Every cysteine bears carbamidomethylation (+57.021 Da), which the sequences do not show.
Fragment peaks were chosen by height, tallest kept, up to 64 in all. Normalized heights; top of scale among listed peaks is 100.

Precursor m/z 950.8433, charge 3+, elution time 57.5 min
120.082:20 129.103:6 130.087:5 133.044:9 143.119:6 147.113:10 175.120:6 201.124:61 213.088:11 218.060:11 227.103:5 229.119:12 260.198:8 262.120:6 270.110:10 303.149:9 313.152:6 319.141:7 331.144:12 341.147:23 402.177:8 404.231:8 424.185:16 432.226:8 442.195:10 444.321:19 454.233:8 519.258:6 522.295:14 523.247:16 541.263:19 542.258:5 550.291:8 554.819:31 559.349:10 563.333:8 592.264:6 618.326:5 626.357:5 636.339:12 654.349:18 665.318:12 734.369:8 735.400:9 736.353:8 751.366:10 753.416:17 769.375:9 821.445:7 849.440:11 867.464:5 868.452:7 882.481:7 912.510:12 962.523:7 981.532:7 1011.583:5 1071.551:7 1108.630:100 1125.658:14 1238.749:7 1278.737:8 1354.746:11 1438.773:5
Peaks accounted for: no assignments
Peptide call: unidentified

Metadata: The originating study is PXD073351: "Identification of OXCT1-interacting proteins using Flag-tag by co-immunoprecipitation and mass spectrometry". Source species: Homo sapiens. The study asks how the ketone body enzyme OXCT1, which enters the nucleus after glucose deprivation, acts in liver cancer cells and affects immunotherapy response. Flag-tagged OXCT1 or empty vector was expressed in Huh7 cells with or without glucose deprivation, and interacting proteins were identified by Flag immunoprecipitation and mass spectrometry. Flag immunoprecipitation from Huh7 cells, Flag peptide elution, SDS-PAGE with Coomassie staining, band excision, TCEP reduction, iodoacetamide alkylation, in-gel trypsin digestion; LC-MS/MS on Q Exactive HF-X. The sample: strain: Huh7; material: cells; extract: Flag immunoprecipitate, in-gel trypsin digest. Proteolysis was carried out with trypsin. Spectra from Q Exactive HF-X, fragmentation method HCD.